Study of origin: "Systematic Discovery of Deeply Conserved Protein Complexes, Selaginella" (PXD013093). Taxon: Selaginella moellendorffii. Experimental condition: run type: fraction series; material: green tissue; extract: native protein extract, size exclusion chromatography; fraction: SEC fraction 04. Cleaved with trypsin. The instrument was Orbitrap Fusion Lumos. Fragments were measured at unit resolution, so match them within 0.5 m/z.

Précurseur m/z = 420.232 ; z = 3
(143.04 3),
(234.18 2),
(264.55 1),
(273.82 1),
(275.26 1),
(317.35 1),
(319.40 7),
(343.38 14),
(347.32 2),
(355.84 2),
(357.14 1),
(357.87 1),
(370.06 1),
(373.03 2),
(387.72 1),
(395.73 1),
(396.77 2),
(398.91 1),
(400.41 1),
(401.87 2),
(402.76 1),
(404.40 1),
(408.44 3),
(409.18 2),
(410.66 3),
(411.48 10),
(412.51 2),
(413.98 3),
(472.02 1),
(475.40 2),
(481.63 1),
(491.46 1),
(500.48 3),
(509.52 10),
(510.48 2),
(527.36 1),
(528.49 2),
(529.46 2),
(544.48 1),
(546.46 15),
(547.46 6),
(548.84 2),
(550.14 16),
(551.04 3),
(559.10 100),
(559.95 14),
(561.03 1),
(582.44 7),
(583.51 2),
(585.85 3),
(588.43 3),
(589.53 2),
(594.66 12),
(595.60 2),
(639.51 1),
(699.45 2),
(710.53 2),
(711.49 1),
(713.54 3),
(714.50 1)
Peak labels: y5 546.46; y9²⁺ 509.52; y10²⁺ +V 559.10; y11²⁺ +A 594.66; b2 +AA 143.04; b6 582.44; b7 +M 713.54; y10-H2O²⁺ 550.14; y5+i 547.46; b6+i 583.51; b7+i 714.50
Ranking:
* AAVKDPMQTGLK: 99%
Intensity explained: 59% | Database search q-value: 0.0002 | Protein match: ATP synthase subunit alpha (atp1, F2YIA2) | Position in protein: 143-154 | Observed mass: 1257.674 Da